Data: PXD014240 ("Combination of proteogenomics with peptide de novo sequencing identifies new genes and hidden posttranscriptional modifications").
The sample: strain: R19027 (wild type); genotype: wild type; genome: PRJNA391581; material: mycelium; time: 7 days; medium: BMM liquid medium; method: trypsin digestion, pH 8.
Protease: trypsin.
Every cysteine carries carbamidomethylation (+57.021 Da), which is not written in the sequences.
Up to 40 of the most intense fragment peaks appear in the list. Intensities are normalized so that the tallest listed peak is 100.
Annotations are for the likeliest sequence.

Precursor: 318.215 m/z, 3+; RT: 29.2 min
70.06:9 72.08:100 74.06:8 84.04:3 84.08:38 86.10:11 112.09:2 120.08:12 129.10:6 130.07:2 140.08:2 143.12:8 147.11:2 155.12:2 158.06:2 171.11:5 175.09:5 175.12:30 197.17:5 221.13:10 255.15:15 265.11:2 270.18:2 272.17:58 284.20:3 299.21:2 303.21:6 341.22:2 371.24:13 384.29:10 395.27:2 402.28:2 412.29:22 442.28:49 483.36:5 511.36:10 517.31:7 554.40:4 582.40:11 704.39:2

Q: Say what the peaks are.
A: 70.06 imm. P; 72.08 imm. V; 84.08 imm. K-NH3; 86.10 imm. L/I; 112.09 imm. R-NH3; 143.12 LG-CO internal; 171.11 LG internal; 175.12 y1; 255.15 y2-NH3; 270.18 GLV internal; 272.17 y2; 284.20 LGL internal; 299.21 b3; 341.22 GLVA internal; 371.24 y3; 384.29 a4; 395.27 b4-NH3; 412.29 b4; 442.28 y4; 483.36 a5; 511.36 b5; 554.40 a6; 582.40 b6

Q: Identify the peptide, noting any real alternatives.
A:
#1 KLGLVAVPR (prob. 99%)

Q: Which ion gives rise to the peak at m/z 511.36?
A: The peak at m/z 511.36 belongs to b5, i.e. the first 5 residues (KLGLV), charge 1+.

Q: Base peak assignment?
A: The ion observed at m/z 72.08 is imm. V. It represents the immonium ion of valine.

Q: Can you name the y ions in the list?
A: y1, y2, y3 and y4.

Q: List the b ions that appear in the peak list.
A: b3, b4, b5 and b6.